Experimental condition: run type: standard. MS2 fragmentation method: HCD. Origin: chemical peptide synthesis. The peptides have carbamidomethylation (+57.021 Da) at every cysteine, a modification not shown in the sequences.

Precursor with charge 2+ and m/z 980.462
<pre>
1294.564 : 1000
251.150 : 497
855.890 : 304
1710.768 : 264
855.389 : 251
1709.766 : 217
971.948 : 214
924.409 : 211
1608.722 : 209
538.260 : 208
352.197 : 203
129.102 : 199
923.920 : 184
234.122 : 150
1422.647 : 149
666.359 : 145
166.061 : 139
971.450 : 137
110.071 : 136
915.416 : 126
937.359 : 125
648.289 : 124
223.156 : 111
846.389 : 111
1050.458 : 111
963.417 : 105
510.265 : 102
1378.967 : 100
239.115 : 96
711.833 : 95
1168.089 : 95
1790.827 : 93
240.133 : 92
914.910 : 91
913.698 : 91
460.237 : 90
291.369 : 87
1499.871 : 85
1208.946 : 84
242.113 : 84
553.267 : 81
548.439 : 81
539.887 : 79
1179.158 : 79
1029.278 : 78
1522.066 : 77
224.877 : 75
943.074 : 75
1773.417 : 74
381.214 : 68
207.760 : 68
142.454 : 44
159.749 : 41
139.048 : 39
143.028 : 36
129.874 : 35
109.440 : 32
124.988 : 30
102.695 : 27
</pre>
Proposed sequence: IHTGEKPFLCEAQGCGR
Confidence in the match: 99%
Alternatives: none
Mods: only the fixed ones; Matched intensity: 63%; Cleavages seen: 7 of 16; Precursor neutral mass: 1958.909 Da; Order taken from the database: G4-E5, P7-L9, C10-E11, A12-R17
Ion assignments:
| m/z | ion |
|---|---|
| 648.289 | y6 |
| 937.359 | y8 |
| 1294.564 | y11 |
| 1422.647 | y12 |
| 711.833 | y12^2+ |
| 1608.722 | y14 |
| 1709.766 | y15 |
| 855.389 | y15^2+ |
| 923.920 | y16^2+ |
| 251.150 | b2 |
| 352.197 | b3 |
| 538.260 | b5 |
| 666.359 | b6 |
| 846.389 | y15-18^2+ |
| 914.910 | y16-18^2+ |
| 1710.768 | b15-18 |
| 855.890 | b15-18^2+ |
| 223.156 | a2 |
| 510.265 | a5 |
| 971.450 | prec-18^2+ |
| 971.948 | prec-17^2+ |
| 239.115 | HT internal |
| 110.071 | immonium H |
| 915.416 | y16-18^2+ isotope |